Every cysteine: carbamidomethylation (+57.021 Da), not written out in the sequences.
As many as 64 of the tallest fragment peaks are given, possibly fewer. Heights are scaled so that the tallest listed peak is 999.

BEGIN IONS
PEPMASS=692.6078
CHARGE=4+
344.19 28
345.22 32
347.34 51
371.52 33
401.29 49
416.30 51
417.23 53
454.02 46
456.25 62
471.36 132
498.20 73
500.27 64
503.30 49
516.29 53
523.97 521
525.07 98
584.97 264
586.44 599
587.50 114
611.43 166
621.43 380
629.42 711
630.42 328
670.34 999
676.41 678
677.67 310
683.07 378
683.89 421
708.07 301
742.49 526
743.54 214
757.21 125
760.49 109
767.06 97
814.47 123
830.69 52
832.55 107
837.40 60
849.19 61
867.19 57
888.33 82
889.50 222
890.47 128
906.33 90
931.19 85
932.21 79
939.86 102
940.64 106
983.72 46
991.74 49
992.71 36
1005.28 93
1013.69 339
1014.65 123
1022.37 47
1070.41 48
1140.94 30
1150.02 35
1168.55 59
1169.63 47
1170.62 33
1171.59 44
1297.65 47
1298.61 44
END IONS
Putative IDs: unassigned
Observed mass: 2766.402 Da

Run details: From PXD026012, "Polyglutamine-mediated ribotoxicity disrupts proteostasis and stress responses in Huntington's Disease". The study covers Homo sapiens and Mus musculus. The study asks how polyglutamine-expanded huntingtin disrupts translation, leading to ribosome pausing, collisions and eIF5A depletion in Huntington's disease models. Proteomics was done on isolated polysomes, including RNase-digested polysomes, and on detergent-resistant aggregate fractions from HD mouse brain and cultured cells. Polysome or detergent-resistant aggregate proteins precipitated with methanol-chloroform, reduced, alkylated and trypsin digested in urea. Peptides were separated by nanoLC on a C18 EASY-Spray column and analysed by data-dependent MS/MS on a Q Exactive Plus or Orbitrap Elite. The sample: method: CID, ion trap MS/MS peak list (MaxQuant). Digestion protease: trypsin. Fragments were measured at unit resolution, so match them within 0.5 m/z.